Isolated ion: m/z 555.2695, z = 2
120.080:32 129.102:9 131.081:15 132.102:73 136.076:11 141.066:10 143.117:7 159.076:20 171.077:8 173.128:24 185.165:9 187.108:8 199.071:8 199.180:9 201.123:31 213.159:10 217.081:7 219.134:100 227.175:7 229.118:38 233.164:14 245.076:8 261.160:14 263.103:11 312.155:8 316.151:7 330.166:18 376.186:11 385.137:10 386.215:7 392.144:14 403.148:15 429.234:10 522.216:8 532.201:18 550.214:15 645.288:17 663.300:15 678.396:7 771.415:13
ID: GTEDFIVESL
Certainty: very high
Chemical formula: C49H76N10O19
Theoretical neutral mass: 1108.5288 Da
Precursor mass error: -3.9 ppm
Share of listed intensity explained: 83%
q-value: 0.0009
Measured neutral mass: 1108.524 Da
Residues the ladder does not order: G1-T2, E3-D4, V7-E8
Peak identities:
120.080: immonium F
131.081: a2
132.102: y1
141.066: b2-H2O
159.076: b2
185.165: IV-CO internal
199.071: ES-H2O internal
201.123: y2-H2O
213.159: IV internal
217.081: ES internal
219.134: y2
229.118: VE internal
233.164: FI-CO internal
245.076: ED internal
261.160: FI internal
263.103: DF internal
316.151: VES internal
330.166: y3-H2O
376.186: DFI internal
385.137: b4-H2O
392.144: EDF internal
403.148: b4
429.234: y4-H2O
522.216: a5
532.201: b5-H2O
550.214: b5
645.288: b6-H2O
663.300: b6

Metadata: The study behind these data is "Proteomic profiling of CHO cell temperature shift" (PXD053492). Origin (species): Cricetulus griseus. The sample: strain: CHO-K1 (monoclonal antibody producing); material: cells; medium: SFM-II; treatment: temperature shift to 31 °C. Digest: trypsin. Which instrument and fragmentation? Orbitrap Eclipse and HCD.